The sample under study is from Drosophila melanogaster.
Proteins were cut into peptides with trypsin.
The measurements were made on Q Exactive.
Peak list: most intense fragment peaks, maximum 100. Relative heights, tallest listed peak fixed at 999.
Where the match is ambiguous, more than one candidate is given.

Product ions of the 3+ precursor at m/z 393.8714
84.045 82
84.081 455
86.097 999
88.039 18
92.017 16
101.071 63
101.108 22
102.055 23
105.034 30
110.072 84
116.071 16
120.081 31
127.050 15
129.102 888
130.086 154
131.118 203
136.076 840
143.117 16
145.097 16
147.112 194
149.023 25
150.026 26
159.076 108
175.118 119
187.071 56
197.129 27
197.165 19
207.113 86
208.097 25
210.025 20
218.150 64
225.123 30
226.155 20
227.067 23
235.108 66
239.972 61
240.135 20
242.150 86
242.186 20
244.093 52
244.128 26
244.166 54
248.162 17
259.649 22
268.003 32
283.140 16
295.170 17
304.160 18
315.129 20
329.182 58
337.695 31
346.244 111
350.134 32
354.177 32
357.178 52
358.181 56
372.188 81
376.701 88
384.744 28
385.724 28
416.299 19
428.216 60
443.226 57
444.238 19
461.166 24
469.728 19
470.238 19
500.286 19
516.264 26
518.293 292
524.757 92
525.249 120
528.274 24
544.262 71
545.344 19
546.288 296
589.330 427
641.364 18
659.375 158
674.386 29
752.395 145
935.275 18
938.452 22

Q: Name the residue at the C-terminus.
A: Lysine, K.

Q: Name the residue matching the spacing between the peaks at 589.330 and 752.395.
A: The gap amounts to 163.065; the matching residue is tyrosine (Y) at residue mass 163.063.

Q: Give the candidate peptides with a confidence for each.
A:
1. LQDAYAGDKAK | high

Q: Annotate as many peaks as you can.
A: 84.045 Q-NH3 immonium, 84.081 K-NH3 immonium, 86.097 L/I immonium, 88.039 D immonium, 101.071 Q immonium, 101.108 K immonium, 129.102 y1-H2O, 130.086 y1-NH3, 136.076 Y immonium, 147.112 y1, 159.076 int. DA-CO, 187.071 int. DA, 207.113 int. AY-CO, 218.150 y2, 225.123 b2-NH3, 235.108 int. AY, 242.150 b2, 244.093 int. QD, 244.128 int. DK, 259.649 y5++, 295.170 y6++, 315.129 int. QDA, 329.182 a3, 346.244 y3, 350.134 int. DAY, 357.178 b3, 372.188 int. AGDK, 376.701 y7++, 428.216 b4, 444.238 y4-NH3, 469.728 y9++, 500.286 y5-H2O, 518.293 y5, 524.757 y10-H2O++, 525.249 y10-NH3++, 589.330 y6, 752.395 y7, 938.452 y9

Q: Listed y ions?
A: y1, y2, y3, y5, y6, y7 and y9.